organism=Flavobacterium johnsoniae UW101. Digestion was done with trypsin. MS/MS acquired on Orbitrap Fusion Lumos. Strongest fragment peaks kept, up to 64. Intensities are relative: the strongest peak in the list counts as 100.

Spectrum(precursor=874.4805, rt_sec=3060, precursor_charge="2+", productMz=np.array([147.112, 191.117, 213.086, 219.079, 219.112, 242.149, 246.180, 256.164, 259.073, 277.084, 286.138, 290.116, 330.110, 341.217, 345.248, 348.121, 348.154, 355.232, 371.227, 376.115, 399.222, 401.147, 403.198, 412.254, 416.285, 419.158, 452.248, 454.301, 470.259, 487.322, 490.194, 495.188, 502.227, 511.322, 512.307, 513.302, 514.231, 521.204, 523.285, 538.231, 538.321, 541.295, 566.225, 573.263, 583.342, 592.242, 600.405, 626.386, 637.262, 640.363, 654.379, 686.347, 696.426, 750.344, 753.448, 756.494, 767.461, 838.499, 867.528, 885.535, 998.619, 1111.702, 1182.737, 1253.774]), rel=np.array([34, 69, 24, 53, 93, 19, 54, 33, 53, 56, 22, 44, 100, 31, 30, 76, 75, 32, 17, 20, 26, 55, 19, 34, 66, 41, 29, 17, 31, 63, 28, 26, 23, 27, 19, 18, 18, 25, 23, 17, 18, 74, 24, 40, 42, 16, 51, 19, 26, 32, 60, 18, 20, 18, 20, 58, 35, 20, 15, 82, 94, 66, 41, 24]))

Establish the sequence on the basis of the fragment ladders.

The precursor at m/z 874.4805, charge 2+, has a neutral mass of 1746.946 Da.

y series read C-terminus first; origin at water plus a proton (19.018):
y1 147.112: +128.094 = K
y2 246.180: +99.068 = V
y3 345.248: +99.068 = V
y4 416.285: +71.037 = A
y5 487.322: +71.037 = A
y6 600.405: +113.083 = L/I
y 756.494: +156.089 = tentatively R, or G + V, order unknown
y 885.535: +129.041 = E
y 998.619: +113.084 = L/I
y 1111.702: +113.083 = L/I
y 1182.737: +71.035 = A
y 1253.774: +71.037 = A
Last y ion to MH+: 494.18 = a gap that this step does not resolve

We read the b series from the N-terminus, starting from a proton (1.007):
b2 219.112: +218.105 = tentatively A + F, order unknown
b3 348.154: +129.042 = E
b4 495.188: +147.034 = M(+15.99)
b5 566.225: +71.037 = A
b6 637.262: +71.037 = A
b7 750.344: +113.082 = L/I

Result: [218.105 Da]EM(ox)AALLE[156.089 Da]LAAVVK, incomplete where a mass is shown. L = Leu or Ile.

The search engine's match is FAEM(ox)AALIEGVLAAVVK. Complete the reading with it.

218.105 = FA (calculated 218.106)
156.089 = GV (calculated 156.090)
Calculated mass 1746.959 Da; observed 1746.946 Da.

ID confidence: confident
Explained peaks:
147.112	y1
246.180	y2
345.248	y3
416.285	y4
487.322	y5
600.405	y6
756.494	y8
885.535	y9
998.619	y10
1111.702	y11
1182.737	y12
1253.774	y13
219.112	b2
348.154	b3
495.188	b4
566.225	b5
637.262	b6
750.344	b7
867.528	y9-H2O
502.227	b5-CH4SO
573.263	b6-CH4SO
686.347	b7-CH4SO
191.117	a2
538.231	a5
219.079	int(M(ox)A)
242.149	int(AAV)
256.164	int(AAL)
259.073	int(EM(ox)-H2O)
277.084	int(EM(ox))
286.138	int(EGV)
290.116	int(M(ox)AA)
330.110	int(AEM(ox)-H2O)
341.217	int(GVLA)
348.121	int(AEM(ox))
355.232	int(VLAA)
399.222	int(IEGV)
403.198	int(M(ox)AAL)
419.158	int(AEM(ox)A)